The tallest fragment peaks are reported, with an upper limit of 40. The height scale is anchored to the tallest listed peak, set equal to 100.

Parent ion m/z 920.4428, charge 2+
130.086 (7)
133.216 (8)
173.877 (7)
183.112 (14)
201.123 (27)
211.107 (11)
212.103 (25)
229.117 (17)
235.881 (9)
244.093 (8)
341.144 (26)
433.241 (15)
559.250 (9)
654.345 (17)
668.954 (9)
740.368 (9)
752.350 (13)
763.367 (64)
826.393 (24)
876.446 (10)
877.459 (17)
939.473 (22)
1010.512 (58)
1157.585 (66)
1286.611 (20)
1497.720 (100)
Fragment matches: 654.345: y6; 826.393: y7; 939.473: y8; 1010.512: y9; 1157.585: y10; 1286.611: y11; 1497.720: y13; 229.117: b2; 130.086: y1-NH3; 211.107: b2-H2O; 201.123: a2; 212.103: internal NP; 244.093: internal NE; 341.144: internal PNE; 559.250: internal PNEFA
Ranked matches:
1. EVNPNEFALD[+57.0215]GSYSLK - 75%
2. something else - 25%
Measured neutral mass: 1838.871 Da

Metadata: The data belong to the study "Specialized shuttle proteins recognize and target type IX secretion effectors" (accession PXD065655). Source species: Flavobacterium johnsoniae. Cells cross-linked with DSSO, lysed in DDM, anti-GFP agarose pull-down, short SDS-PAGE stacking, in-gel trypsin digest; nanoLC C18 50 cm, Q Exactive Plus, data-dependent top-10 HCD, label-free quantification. Recorded for this sample: strain: CJ1827 (streptomycin-resistant derivative of ATCC 17061); material: cell lysate; medium: Casitone Yeast Extract (CYE); extract: anti-GFP co-immunoprecipitation after DSSO cross-linking. The proteins underwent trypsin digestion. The spectra were recorded on Q Exactive Plus. Peaks come from MaxQuant's processed lists, in which most multiply charged fragments are given as 1+.